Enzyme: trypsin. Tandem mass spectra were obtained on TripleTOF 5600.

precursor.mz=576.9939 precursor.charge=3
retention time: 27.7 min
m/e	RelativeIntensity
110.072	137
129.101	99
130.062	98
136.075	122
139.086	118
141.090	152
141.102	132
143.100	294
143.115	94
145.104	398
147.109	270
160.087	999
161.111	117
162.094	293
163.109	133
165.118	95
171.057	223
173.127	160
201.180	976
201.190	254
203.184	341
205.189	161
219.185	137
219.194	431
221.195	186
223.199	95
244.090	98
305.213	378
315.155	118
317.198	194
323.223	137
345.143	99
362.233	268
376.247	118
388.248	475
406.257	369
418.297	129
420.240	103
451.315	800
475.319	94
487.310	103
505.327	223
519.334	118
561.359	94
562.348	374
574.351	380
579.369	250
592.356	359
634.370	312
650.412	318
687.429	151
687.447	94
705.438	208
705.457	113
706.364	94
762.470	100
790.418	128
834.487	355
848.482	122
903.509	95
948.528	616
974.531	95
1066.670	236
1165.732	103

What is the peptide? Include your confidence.
#1 [iTRAQ8plex]-TVSLENMAQK[iTRAQ8plex] (prob. 0.99)

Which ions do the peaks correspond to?
y1	451.32
y2	579.37
y3	650.41
b1	406.26
b2	505.33
b3	592.36
b4	705.44
b5	834.49
b6	948.53
y2-H2O	561.36
y2-NH3	562.35
y3-NH3++	317.20
b2-H2O	487.31
b3-H2O	574.35
b4-H2O	687.43
tag ion	305.21

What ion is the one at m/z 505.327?
At m/z 505.327: b2, corresponding to the first 2 residues (TV), charge 1+.